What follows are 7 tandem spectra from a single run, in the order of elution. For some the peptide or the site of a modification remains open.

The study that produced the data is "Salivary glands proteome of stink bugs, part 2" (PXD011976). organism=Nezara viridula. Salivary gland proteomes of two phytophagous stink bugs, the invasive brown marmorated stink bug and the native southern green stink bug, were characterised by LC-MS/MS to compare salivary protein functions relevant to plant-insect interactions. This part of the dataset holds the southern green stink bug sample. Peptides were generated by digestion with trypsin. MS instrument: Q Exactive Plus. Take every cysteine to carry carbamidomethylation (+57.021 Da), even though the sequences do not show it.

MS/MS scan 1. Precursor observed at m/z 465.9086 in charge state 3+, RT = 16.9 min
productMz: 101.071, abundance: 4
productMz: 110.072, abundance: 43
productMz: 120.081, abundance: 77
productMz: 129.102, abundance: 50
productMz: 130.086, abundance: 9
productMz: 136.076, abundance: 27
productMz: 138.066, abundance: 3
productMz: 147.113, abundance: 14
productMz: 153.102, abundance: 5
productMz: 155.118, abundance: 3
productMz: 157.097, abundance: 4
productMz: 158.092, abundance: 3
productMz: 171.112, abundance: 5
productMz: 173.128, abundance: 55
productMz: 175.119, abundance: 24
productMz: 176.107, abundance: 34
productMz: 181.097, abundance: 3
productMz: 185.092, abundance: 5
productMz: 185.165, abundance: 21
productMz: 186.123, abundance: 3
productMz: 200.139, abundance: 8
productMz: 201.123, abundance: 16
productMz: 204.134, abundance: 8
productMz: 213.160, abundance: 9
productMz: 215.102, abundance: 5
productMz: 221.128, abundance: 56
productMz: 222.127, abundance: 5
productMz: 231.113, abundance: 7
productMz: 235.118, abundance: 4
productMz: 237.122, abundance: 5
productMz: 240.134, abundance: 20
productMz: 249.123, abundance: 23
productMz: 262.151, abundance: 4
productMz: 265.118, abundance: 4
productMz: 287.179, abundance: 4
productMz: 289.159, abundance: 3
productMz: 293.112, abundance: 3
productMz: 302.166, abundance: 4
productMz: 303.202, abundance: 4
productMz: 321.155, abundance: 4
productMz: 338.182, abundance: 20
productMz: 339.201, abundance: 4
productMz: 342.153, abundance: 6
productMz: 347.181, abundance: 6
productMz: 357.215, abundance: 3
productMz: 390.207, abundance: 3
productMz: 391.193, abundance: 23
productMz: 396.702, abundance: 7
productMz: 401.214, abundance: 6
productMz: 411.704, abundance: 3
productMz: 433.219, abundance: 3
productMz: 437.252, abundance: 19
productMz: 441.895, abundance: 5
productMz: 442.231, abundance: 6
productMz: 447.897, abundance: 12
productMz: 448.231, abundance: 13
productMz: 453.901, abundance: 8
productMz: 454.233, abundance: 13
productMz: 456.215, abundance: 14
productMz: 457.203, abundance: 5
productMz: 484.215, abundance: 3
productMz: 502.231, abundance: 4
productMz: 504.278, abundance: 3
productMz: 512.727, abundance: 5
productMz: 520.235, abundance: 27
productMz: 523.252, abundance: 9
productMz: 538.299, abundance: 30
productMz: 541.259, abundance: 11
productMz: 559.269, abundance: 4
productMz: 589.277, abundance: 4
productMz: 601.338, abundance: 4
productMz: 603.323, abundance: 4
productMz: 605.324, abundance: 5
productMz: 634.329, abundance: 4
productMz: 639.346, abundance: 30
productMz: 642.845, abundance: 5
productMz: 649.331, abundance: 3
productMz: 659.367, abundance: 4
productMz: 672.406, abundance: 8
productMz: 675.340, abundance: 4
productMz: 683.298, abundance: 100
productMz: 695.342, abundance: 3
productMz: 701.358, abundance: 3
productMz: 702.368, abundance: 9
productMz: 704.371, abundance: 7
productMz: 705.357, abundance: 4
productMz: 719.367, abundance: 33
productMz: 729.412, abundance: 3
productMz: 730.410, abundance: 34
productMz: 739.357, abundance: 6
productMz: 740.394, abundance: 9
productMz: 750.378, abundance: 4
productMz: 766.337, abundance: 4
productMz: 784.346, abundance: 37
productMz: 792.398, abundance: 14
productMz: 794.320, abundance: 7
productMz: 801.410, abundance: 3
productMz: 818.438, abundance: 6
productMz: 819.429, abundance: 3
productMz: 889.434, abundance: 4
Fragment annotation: 175.119 (y1) | 338.182 (y2) | 437.252 (y3) | 538.299 (y4) | 639.346 (y5) | 740.394 (y6) | 357.215 (b3) | 559.269 (b5) | 158.092 (y1-NH3) | 321.155 (y2-NH3) | 819.429 (y7-H2O) | 240.134 (b2-H2O) | 339.201 (b3-H2O) | 454.233 (b4-H2O) | 541.259 (b5-H2O) | 739.357 (b7-H2O) | 136.076 (immonium Y)
Top hit: EKVDSPTTTVYR
Posterior probability: 0.99
Modified residues: none
Monoisotopic mass: 1394.7042 Da
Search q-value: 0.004
Species: Nezara viridula
Precursor neutral mass: 1394.704 Da
Likely co-fragmented peptide: IVNTLESR [z=2] - 213.160 (b2) | 262.151 (y2) | 391.193 (y3) | 504.278 (y4) | 605.324 (y5) | 719.367 (y6) | 818.438 (y7)

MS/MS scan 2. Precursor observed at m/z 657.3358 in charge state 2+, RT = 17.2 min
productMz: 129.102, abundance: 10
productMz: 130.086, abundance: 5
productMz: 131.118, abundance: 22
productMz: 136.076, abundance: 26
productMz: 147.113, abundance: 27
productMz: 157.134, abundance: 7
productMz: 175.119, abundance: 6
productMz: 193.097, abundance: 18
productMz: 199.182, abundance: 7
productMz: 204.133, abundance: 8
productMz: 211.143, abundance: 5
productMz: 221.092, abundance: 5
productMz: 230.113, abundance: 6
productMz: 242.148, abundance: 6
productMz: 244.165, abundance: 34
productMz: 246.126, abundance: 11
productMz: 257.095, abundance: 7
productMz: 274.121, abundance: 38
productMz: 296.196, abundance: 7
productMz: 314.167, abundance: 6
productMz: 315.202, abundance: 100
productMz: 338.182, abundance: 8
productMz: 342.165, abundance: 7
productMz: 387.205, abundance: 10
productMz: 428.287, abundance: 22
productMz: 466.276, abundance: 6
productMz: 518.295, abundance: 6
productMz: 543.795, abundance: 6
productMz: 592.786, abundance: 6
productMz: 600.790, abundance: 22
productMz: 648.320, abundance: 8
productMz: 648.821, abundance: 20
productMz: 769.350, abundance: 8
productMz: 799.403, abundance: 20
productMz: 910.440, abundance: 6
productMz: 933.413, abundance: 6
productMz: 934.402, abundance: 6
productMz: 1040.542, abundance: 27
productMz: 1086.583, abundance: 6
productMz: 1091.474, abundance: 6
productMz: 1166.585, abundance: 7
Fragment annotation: 147.113 (y1) | 204.133 (y2) | 518.295 (y5) | 799.403 (y8) | 1040.542 (y10) | 600.790 (y11++) | 274.121 (b2) | 387.205 (b3) | 129.102 (y1-H2O) | 130.086 (y1-NH3) | 910.440 (y9-NH3) | 246.126 (a2) | 648.320 (precursor-H2O++) | 648.821 (precursor-NH3++) | 338.182 (int. HSI)
Top hit: ICLQGSHSINGK
Posterior probability: 0.98
Modified residues: only the fixed ones
Monoisotopic mass: 1312.6558 Da
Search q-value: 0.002
Species: Nezara viridula
Precursor neutral mass: 1312.657 Da

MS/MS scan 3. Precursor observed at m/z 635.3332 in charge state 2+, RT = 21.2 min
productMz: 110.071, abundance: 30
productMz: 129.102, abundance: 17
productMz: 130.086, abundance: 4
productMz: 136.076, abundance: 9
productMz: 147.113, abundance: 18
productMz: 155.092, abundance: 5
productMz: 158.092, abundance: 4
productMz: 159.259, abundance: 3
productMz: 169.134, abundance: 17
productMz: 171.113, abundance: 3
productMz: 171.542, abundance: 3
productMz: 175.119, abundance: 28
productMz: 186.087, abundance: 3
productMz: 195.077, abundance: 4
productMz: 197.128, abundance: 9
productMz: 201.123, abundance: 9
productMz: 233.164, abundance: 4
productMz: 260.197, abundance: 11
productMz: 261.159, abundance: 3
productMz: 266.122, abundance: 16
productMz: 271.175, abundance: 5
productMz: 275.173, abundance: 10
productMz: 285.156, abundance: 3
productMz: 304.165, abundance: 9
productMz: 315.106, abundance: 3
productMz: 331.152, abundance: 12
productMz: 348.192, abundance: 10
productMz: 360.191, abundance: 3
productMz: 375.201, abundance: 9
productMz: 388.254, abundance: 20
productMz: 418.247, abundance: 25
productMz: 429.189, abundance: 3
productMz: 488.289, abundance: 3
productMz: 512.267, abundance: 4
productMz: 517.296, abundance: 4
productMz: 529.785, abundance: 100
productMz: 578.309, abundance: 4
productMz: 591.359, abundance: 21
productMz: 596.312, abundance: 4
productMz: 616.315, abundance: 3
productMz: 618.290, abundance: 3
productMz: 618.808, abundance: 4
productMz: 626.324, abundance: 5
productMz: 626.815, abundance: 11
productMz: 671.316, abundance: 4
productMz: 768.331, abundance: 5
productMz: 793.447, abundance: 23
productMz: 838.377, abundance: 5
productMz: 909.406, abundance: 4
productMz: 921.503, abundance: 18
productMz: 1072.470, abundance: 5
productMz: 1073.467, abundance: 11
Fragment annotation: 147.113 (y1) | 275.173 (y3) | 388.254 (y4) | 517.296 (y5) | 793.447 (y7) | 921.503 (y8) | 529.785 (y9++) | 578.309 (y10++) | 129.102 (y1-H2O) | 130.086 (y1-NH3) | 201.123 (y2-NH3) | 195.077 (b2-NH3) | 331.152 (b3-H2O) | 626.324 (precursor-H2O++) | 626.815 (precursor-NH3++) | 171.113 (int. LG) | 266.122 (int. HQ) | 429.189 (int. HQY) | 110.071 (immonium H) | 136.076 (immonium Y)
Top hit: NPHQYIELGAK
Posterior probability: 0.99
Modified residues: none
Monoisotopic mass: 1268.6513 Da
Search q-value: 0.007
Species: Nezara viridula
Precursor neutral mass: 1268.652 Da

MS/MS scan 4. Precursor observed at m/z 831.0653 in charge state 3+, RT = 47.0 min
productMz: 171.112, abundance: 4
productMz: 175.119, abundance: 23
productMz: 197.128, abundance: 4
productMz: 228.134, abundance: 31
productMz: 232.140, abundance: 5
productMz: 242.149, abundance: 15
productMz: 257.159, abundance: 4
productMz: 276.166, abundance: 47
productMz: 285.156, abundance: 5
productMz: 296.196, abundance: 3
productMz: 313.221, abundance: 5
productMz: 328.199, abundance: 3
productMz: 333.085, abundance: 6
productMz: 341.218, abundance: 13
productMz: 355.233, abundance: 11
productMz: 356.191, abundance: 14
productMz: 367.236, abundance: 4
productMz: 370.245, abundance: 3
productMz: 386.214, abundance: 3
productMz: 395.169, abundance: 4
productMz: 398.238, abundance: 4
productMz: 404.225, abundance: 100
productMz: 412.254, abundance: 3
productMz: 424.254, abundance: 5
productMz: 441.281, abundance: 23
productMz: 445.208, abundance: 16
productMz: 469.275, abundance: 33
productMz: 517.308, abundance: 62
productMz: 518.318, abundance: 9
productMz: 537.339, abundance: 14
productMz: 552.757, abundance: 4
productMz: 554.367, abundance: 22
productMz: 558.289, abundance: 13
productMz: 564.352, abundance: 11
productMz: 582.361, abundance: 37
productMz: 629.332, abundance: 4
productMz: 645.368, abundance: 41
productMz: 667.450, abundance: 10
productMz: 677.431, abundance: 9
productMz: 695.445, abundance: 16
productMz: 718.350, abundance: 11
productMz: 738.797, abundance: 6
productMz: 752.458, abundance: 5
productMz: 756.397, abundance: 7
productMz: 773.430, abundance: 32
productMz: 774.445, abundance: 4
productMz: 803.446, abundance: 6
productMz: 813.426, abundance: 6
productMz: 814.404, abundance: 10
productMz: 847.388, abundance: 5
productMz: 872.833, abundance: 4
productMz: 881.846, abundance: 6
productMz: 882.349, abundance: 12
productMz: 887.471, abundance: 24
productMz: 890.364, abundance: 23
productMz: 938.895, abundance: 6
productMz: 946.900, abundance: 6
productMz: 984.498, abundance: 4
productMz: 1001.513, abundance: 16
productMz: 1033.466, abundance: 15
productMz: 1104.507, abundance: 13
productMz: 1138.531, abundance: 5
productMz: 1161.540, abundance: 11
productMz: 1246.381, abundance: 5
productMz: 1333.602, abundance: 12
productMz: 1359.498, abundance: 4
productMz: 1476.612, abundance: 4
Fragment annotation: no ion series assigned
Top hit: no reliable match
Precursor neutral mass: 2490.174 Da

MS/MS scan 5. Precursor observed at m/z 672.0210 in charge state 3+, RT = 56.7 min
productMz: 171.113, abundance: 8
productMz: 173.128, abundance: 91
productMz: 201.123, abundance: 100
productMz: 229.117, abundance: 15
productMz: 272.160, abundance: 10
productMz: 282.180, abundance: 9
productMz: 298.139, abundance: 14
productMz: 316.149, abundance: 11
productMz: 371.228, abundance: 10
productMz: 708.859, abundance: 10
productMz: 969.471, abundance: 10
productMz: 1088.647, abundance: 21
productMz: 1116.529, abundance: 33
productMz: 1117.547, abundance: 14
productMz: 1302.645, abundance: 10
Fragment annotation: 969.471 (y8) | 1116.529 (y9) | 229.117 (b2) | 316.149 (b3) | 298.139 (b3-H2O) | 201.123 (a2) | 171.113 (int. AV) | 272.160 (int. SIA) | 371.228 (int. SIAV)
Top hit: DLSIAVLSVFAEEHINEK
Posterior probability: 0.90
Modified residues: none
Monoisotopic mass: 2013.0419 Da
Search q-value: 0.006
Species: Nezara viridula
Precursor neutral mass: 2013.041 Da

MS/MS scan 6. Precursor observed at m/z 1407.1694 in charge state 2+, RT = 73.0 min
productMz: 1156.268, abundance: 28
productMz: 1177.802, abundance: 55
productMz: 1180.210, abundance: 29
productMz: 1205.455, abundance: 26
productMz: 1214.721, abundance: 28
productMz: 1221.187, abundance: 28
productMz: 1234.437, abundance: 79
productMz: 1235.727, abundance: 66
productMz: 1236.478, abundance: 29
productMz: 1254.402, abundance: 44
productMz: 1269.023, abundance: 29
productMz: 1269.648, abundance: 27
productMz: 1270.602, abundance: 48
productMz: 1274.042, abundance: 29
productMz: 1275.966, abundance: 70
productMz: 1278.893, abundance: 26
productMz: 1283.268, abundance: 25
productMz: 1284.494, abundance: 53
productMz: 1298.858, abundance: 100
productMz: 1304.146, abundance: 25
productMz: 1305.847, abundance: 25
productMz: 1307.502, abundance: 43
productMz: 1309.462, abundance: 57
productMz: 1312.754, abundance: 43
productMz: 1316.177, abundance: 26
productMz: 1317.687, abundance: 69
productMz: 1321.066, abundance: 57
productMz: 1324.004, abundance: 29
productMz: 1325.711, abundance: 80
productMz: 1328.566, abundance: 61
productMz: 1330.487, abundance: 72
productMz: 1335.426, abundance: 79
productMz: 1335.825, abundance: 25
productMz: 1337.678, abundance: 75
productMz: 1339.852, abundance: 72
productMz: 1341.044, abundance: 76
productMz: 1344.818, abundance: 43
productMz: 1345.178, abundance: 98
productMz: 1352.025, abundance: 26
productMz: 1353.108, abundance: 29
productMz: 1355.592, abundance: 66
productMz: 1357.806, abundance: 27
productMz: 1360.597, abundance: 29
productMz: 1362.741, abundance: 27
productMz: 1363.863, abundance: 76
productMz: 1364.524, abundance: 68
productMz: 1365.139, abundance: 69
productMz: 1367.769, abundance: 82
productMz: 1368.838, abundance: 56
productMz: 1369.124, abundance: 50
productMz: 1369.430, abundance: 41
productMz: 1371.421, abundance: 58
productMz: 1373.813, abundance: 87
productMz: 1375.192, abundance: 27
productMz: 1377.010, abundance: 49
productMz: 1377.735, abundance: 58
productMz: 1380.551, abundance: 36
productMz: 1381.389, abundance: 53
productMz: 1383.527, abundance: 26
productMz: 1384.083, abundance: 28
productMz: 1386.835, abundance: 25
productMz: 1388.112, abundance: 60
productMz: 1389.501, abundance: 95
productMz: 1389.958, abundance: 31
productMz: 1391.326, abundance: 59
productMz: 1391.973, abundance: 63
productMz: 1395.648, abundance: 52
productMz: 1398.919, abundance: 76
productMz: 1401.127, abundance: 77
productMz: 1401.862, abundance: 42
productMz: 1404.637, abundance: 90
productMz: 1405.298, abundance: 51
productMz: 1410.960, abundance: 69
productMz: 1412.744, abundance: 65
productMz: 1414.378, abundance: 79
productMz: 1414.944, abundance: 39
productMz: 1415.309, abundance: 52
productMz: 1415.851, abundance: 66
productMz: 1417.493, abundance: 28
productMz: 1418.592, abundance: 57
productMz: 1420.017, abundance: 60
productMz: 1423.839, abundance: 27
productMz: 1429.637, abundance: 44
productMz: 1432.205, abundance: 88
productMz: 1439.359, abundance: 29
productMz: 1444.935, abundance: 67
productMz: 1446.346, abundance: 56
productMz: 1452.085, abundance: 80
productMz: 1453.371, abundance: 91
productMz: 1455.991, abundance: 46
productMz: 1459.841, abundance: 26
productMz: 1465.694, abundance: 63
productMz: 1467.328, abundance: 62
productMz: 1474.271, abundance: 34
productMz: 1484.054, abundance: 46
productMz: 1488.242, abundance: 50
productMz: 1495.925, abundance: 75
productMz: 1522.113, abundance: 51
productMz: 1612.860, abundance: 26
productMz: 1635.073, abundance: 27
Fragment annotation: no ion series assigned
Top hit: no peptide assigned
Precursor neutral mass: 2812.324 Da

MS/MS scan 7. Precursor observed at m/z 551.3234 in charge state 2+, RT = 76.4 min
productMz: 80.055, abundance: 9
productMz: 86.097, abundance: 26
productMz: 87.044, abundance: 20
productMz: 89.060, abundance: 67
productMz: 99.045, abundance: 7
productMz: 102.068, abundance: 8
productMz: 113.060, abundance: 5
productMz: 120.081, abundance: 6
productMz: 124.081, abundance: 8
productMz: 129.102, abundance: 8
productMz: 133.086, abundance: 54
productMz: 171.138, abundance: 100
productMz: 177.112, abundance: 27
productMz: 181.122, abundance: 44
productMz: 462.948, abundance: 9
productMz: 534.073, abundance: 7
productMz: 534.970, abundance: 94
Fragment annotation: no ion series assigned
Top hit: unknown
Precursor neutral mass: 1100.632 Da